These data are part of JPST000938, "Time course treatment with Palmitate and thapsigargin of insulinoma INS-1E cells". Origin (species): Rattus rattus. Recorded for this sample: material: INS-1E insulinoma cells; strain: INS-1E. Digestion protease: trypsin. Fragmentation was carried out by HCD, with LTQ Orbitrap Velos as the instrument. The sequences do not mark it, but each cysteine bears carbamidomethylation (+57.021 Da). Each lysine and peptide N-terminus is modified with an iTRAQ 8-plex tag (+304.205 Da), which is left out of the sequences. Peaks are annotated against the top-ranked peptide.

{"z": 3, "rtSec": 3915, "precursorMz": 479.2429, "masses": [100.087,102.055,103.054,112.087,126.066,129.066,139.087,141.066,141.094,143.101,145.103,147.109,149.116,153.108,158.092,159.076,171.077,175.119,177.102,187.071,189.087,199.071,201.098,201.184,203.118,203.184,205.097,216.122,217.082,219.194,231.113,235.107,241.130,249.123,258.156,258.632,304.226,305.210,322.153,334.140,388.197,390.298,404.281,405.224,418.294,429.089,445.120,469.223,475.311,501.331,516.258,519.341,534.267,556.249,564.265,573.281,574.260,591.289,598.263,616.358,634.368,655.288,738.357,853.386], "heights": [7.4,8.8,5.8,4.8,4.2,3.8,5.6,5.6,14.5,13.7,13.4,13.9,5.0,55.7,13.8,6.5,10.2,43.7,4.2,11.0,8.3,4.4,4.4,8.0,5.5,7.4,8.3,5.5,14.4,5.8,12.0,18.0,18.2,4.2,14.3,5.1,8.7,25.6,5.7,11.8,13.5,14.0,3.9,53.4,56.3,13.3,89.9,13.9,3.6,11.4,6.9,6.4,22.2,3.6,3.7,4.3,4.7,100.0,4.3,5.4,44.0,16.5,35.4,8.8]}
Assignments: [(591.29, "y5-CH4SO"), (418.29, "b1"), (405.22, "y3-CH4SO"), (634.37, "b3"), (175.12, "y1"), (738.36, "y6-CH4SO"), (305.21, "whole tag"), (534.27, "y4-CH4SO"), (655.29, "y5"), (258.16, "y2-CH4SO"), (390.30, "a1"), (469.22, "y3"), (158.09, "y1-NH3"), (334.14, "int FGE"), (501.33, "b2-H2O"), (853.39, "y7-CH4SO"), (102.06, "immonium E"), (519.34, "b2"), (322.15, "y2"), (616.36, "b3-H2O"), (112.09, "immonium R-NH3"), (598.26, "y4")]
Rank 1: ITDFGEFM[Oxidation]R
Match confidence: 99%
Other candidates: none
PTMs: oxidation on M8
Molecular formula: C57[13C]7H98N15[15N]O19S
Theoretical neutral mass: 1434.7120 Da
Bonds covered: 8 of 8
Protein: Integrator complex subunit 13 (Ints13, A0A8I5ZWB2)
Position in protein: 415-423
Measured neutral mass: 1434.707 Da